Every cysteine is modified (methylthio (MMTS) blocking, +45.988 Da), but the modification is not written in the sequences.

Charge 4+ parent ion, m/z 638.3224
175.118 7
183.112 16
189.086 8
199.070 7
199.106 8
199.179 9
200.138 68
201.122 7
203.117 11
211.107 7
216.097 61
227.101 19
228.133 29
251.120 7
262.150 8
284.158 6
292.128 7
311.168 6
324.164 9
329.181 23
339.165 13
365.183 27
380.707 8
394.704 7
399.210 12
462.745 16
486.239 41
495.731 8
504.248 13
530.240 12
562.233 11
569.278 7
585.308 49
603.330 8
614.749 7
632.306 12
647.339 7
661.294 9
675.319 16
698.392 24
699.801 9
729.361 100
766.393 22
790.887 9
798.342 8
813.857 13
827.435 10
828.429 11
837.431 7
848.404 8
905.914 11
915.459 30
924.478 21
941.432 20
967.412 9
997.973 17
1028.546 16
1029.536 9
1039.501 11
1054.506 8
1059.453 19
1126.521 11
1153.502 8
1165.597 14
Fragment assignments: y1 (175.118), int(LS-H2O) (183.112), a2 (200.138), int(LS) (201.122), b2-NH3 (211.107), int(SQ) (216.097), b2 (228.133), y2 (262.150), int(SVP) (284.158), int(LSQ-H2O) (311.168), int(LSQ) (329.181), y6++ (365.183), y4-H2O (486.239), y4 (504.248), y5 (632.306), y6 (729.361), y14++ (790.887), y7 (828.429), y15++ (848.404), y16++ (905.914), y8 (915.459), y17++ (941.432), y18++ (997.973), y9 (1028.546), y19++ (1054.506), y10 (1165.597)
Candidate: NLSQILADDGDDKHLSVPQNQSR
Posterior probability: 90%
Also possible: none in contention
PTMs: none
Formula: C105H172N34O40
Matched intensity: 56%
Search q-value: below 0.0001
From protein: Probable serine/threonine-protein kinase HSL1 (HSL1, P34244)
Protein positions: 995-1017
Order taken from the database: N1-L2, S3-Q4, G10-K13, N20-Q21

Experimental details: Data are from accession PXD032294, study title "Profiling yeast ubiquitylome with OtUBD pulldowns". The origin of the sample is Saccharomyces cerevisiae. Experimental condition: material: whole cell lysate, affinity pulldown eluate; medium: YPD; time: mid-exponential phase. Digestion enzyme: trypsin. Note that the instrument was Q Exactive.